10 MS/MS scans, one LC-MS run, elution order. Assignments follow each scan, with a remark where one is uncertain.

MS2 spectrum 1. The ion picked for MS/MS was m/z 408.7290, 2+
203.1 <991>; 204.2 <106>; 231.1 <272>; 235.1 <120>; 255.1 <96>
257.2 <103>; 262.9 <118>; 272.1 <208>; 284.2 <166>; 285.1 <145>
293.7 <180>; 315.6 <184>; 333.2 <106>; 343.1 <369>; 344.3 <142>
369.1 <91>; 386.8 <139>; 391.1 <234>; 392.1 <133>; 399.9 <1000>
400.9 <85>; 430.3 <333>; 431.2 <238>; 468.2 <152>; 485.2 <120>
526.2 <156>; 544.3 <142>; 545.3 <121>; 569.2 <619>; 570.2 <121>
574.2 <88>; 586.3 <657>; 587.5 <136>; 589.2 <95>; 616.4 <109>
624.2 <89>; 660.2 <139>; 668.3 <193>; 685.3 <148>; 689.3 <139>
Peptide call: unassigned
Observed mass: 815.443 Da

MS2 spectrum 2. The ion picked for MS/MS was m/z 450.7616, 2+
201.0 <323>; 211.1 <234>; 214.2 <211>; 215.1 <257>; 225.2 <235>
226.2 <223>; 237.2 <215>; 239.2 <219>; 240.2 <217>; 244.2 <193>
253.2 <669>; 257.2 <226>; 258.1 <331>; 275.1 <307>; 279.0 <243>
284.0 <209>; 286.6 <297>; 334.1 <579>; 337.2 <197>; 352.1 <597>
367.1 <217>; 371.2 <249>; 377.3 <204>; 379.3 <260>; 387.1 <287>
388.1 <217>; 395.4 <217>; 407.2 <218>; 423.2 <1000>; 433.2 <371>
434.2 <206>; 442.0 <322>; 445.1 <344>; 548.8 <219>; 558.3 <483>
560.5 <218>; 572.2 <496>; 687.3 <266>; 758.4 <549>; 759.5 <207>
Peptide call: AAAELGIQK
Confidence: 95%
Elemental formula: C39H69N11O13
Monoisotopic mass: 899.5076 Da
Matched intensity: 24%
Organism: Bacillus subtilis
Observed mass: 899.509 Da
Residues whose order the peaks leave open: G6-I7, Q8-K9
Ion assignments: 257.2 y2-H2O, 258.1 y2-NH3, 275.1 y2, 442.0 precursor-H2O^2+, 445.1 y4, 558.3 y5, 687.3 y6, 758.4 y7, 759.5 y7 13C

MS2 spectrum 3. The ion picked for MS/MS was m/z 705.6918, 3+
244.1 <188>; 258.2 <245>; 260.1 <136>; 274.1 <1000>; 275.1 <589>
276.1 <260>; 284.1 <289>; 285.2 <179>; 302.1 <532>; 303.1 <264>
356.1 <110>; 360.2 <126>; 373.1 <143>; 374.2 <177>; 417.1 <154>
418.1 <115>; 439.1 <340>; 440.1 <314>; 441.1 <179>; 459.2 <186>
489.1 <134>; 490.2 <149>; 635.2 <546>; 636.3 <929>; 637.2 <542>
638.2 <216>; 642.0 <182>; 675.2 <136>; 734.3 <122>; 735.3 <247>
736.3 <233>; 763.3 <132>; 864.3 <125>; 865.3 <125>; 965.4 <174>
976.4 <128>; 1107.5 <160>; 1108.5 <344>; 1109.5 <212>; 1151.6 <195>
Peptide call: no peptide assigned
Observed mass: 2114.054 Da

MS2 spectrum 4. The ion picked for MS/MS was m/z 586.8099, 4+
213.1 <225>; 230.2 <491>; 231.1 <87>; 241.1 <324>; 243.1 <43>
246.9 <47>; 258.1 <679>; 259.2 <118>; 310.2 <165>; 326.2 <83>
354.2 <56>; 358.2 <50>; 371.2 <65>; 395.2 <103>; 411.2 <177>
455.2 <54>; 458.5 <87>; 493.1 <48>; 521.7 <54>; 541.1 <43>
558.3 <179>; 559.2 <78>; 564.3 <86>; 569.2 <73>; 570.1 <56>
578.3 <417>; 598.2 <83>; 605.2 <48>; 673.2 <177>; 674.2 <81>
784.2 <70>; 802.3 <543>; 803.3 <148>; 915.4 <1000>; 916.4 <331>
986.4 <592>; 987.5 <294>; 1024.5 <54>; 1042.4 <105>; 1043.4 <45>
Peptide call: no peptide assigned
Observed mass: 2343.210 Da

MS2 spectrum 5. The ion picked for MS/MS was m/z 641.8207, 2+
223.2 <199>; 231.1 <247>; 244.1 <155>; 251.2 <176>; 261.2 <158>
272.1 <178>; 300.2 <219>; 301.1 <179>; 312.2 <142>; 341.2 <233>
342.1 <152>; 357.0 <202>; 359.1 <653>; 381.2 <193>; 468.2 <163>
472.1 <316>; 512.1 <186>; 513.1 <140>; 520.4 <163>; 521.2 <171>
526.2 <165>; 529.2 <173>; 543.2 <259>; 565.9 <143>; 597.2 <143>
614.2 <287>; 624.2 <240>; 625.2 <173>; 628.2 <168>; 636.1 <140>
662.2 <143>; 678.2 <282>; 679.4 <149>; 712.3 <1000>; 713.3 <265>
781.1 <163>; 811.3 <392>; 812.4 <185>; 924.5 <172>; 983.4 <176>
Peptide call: DDQIVPFSFSK
Confidence: 90%
Elemental formula: C59H87N13O19
Monoisotopic mass: 1281.6241 Da
Matched intensity: 41%
Organism: Bacillus subtilis
Observed mass: 1281.627 Da
Residues whose order the peaks leave open: P6-F7, F9-K11
Ion assignments: 231.1 b2, 359.1 b3, 381.2 y3, 468.2 y4, 472.1 b4, 597.2 y5-H2O, 712.3 y6, 713.3 y6 13C, 811.3 y7, 812.4 y7 13C, 924.5 y8

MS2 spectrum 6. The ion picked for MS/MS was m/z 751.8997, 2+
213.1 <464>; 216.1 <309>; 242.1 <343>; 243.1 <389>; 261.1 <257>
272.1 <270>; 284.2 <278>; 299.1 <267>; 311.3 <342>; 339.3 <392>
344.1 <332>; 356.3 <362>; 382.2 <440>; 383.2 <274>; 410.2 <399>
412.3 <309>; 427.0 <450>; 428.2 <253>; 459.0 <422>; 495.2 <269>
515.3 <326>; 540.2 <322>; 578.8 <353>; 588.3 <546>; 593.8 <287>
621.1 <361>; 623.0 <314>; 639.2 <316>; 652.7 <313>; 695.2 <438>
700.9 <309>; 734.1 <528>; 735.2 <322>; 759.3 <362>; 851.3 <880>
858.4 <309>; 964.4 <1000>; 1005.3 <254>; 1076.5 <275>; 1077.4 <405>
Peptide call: unknown
Observed mass: 1501.785 Da

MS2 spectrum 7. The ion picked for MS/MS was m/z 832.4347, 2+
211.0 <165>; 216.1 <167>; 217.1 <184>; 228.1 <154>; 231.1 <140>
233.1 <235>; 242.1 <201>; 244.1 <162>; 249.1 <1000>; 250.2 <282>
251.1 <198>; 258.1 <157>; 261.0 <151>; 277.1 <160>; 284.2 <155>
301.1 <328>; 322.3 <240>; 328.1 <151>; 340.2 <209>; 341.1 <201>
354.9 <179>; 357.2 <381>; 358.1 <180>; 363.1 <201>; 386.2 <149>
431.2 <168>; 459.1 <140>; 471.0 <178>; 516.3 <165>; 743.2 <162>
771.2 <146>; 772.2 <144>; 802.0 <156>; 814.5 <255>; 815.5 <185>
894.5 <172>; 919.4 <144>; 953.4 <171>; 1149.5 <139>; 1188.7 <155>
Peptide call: QSFLGIVGTLQEDEK
Confidence: 55%
Alternatives: something else, probability 45%
Observed mass: 1662.855 Da
Ion assignments: 216.1 b2, 258.1 y2-H2O, 363.1 b3, 459.1 b4-NH3, 516.3 b5-NH3, 919.4 y8, 1188.7 y11

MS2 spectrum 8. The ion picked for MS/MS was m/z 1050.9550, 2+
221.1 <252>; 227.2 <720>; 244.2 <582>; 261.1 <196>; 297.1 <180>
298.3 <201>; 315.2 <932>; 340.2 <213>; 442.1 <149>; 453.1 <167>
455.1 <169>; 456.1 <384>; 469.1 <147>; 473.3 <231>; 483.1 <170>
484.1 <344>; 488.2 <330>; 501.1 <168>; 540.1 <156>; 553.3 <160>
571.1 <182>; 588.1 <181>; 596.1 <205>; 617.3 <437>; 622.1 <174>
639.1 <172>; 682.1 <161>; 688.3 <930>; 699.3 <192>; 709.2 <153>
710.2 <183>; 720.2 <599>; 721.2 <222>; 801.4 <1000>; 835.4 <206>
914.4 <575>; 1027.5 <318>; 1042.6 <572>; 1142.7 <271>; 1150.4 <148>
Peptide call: unknown
Observed mass: 2099.895 Da

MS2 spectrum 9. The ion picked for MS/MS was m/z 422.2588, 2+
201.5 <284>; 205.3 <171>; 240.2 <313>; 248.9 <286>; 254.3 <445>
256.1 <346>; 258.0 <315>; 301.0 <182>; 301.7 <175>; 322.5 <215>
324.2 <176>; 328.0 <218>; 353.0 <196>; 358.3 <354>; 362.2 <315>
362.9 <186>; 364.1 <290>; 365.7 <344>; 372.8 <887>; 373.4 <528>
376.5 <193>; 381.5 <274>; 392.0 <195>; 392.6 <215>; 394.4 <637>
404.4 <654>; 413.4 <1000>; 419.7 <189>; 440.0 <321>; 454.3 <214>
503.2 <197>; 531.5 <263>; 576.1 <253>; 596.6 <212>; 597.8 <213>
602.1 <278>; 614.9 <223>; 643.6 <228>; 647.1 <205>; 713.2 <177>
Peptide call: none found
Observed mass: 842.503 Da

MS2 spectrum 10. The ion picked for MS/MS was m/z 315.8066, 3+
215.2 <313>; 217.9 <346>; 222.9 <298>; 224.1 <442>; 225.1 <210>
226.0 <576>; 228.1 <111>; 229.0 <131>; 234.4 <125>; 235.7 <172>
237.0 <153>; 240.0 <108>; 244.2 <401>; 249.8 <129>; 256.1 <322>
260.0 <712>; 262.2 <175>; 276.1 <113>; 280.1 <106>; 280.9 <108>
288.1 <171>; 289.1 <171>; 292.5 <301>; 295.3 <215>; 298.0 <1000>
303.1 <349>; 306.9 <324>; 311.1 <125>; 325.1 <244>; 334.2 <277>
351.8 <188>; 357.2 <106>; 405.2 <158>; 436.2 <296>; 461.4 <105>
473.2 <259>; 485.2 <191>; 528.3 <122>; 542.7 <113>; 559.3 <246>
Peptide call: no reliable match
Observed mass: 944.398 Da

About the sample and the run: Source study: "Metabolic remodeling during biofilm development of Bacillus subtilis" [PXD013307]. Taxonomy: Bacillus subtilis subsp. subtilis NCIB 3610 = ATCC 6051 = DSM 10. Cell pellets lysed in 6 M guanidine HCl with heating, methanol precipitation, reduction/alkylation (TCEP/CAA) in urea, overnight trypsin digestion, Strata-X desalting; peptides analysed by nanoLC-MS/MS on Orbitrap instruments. Recorded for this sample: strain: NCIB 3610; material: pellicle biofilm cells; time: 32 h. Cleavage enzyme: trypsin. Fragment ions were generated by HCD. Fragment masses are of low resolution, good to about 0.5 m/z.